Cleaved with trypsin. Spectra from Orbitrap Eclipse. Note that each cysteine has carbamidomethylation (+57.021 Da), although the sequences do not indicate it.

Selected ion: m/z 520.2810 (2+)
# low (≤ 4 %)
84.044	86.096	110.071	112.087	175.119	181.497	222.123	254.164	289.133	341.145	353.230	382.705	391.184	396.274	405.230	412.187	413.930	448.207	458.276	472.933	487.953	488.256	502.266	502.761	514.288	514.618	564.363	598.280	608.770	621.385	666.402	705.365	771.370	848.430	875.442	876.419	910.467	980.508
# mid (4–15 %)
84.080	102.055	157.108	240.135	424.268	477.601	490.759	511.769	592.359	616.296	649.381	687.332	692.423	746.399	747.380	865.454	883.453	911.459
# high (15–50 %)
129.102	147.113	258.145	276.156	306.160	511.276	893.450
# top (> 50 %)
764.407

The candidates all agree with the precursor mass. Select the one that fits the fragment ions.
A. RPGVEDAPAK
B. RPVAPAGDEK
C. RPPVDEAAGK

RPVAPAGDEK, listed as B. Per candidate, the matched b and y ions number 4 for A, 15 for B and 4 for C.

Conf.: very high
Assignments: y(1) (147.113), y(2) (276.156), y(3) (391.184), y(4) (448.207), y(6) (616.296), y(7) (687.332), y(9) (883.453), b(2) (254.164), b(3) (353.230), b(4) (424.268), b(6) (592.359), b(7) (649.381), b(8) (764.407), b(8)++ (382.705), b(9) (893.450), y(1)-H2O (129.102), y(2)-H2O (258.145), y(6)-H2O (598.280), b(8)-H2O (746.399), b(8)-NH3 (747.380), b(9)-H2O (875.442), b(9)-NH3 (876.419), a(4) (396.274), a(6) (564.363), a(7) (621.385), a(9) (865.454), precursor-H2O++ (511.276), precursor-NH3++ (511.769), int APA (240.135), int PAGD (341.145), imm E-H2O (84.044), imm K-NH3 (84.080), imm E (102.055), imm R-NH3 (112.087)